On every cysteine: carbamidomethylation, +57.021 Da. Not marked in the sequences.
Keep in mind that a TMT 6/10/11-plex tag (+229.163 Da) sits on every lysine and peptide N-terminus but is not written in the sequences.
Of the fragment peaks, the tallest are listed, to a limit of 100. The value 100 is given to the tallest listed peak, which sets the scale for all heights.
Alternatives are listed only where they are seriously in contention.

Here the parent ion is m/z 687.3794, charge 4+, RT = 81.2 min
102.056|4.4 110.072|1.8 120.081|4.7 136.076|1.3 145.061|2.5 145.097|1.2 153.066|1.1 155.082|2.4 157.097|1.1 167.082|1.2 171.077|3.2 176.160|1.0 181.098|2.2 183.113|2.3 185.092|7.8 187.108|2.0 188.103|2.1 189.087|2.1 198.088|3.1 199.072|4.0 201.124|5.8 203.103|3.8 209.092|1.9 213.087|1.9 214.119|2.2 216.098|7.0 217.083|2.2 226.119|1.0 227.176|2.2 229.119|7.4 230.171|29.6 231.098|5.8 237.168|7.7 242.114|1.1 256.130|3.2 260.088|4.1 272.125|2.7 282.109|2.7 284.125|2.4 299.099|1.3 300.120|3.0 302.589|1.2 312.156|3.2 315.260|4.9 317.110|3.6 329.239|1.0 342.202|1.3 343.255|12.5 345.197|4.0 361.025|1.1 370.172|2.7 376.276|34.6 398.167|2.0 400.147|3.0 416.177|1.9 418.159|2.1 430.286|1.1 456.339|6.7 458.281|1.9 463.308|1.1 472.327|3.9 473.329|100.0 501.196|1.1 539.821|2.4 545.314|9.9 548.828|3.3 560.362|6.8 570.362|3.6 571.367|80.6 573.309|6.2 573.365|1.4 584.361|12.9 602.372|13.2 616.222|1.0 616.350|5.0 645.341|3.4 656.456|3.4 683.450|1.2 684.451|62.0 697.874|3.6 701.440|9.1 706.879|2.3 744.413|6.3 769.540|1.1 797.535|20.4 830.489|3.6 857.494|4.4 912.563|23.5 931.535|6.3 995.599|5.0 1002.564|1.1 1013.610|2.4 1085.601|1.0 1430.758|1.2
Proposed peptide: IIDIIDTTGSGDVNTATEVEPK
ID confidence: high
Modifications: only the fixed ones
Molecular formula: C113[13C]8H202N26[15N]2O43
Order taken from the database: T8-D12, V13-T15
Ions assigned: 102.06 is Imm-E; 145.06 is int. GS; 185.09 is int. TT-H2O; 188.10 is int. NT-CO; 189.09 is int. DT-CO; 198.09 is int. NT-H2O; 199.07 is int. DT-H2O; 201.12 is int. ID-CO; 203.10 is int. TT; 213.09 is int. TE-H2O; 214.12 is int. VN; 216.10 is int. NT; 217.08 is int. DT; 227.18 is int. II; 229.12 is int. ID; 230.17 is whole tag; 231.10 is int. TE; 237.17 is y2++; 260.09 is int. SGD; 272.13 is int. GDV; 315.26 is a1; 317.11 is int. GSGD; 342.20 is int. IDI; 343.26 is b1; 376.28 is y1; 456.34 is b2; 473.33 is y2; 571.37 is b3; 584.36 is y3-H2O; 602.37 is y3; 656.46 is a4; 684.45 is b4; 701.44 is y4; 769.54 is a5; 797.54 is b5; 830.49 is y5; 912.56 is b6; 931.54 is y6; 995.60 is b7-H2O; 1002.56 is y7; 1013.61 is b7; 1085.60 is y8-H2O; 1430.76 is b12

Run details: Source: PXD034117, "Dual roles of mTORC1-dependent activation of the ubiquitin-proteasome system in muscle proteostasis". Biological source: Mus musculus. Protease used: trypsin. Spectrometer: Q Exactive HF.